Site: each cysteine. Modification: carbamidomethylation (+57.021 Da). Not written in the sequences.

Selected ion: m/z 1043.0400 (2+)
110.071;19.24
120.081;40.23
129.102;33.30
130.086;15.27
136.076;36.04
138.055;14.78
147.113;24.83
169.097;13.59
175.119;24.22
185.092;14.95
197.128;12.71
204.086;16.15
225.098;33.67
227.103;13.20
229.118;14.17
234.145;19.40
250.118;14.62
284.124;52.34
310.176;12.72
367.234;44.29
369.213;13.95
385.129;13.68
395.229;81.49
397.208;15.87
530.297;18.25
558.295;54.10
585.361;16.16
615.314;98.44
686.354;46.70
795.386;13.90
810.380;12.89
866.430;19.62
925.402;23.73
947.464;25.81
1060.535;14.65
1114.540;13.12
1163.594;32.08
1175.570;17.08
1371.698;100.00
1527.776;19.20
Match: [-17.0265]-QGLLYGVPVSLKECFTYK
P(correct): 90%
Mods: cyclisation to pyroglutamate on the N-terminus; Formula: C98H149N21O27S; Mass error: +0.1 ppm; Explained intensity: 58%; Bonds covered: 8 of 17; Neutral mass: 2084.065 Da
Fragment assignments: 120.081 is F immonium, 129.102 is y(1)-H2O+, 130.086 is y(1)-NH3+, 136.076 is Y immonium, 147.113 is y(1)+, 197.128 is int(VP), 310.176 is y(2)+, 367.234 is a(4)+, 395.229 is b(4)+, 530.297 is a(5)+, 558.295 is b(5)+, 615.314 is b(6)+, 686.354 is y(11)++, 1175.570 is y(9)+, 1371.698 is y(11)+, 1527.776 is b(14)+

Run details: This sample is of Homo sapiens origin. Sample conditions: material: ejaculated spermatozoa. Peptides were generated by digestion with trypsin. Fragmentation | HCD.